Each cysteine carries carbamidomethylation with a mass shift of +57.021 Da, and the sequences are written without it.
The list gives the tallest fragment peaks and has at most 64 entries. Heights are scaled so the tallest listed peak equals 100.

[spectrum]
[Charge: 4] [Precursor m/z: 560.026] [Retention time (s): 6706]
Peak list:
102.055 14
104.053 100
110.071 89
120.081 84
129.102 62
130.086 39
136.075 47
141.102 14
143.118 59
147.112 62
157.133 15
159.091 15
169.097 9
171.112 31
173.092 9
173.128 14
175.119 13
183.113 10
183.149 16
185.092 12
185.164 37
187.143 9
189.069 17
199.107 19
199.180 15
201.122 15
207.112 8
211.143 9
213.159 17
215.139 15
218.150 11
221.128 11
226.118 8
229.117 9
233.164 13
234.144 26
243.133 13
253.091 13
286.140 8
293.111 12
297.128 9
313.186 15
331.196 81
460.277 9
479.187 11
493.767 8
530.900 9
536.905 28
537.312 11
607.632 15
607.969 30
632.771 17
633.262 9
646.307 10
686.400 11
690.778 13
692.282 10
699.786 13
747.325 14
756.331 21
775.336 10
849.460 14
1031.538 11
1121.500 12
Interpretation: MGIDPEHDWVAHYEILPSK (90%)
Modifications: none
Formula: C102H149N25O30S
Measured neutral mass: 2236.075 Da
Fragment assignments: 102.055 imm E, 104.053 imm M, 110.071 imm H, 129.102 y1-H2O, 130.086 y1-NH3, 136.075 imm Y, 147.112 y1, 159.091 imm W, 189.069 b2, 234.144 y2, 286.140 int(GID), 313.186 y3-H2O, 331.196 y3, 479.187 int(DPEH), 493.767 y8^2+, 607.632 y15^3+, 607.969 y15^3+ isotope, 686.400 y6, 849.460 y7

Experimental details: Protease used: trypsin. MS instrument: Q Exactive | fragmentation: HCD.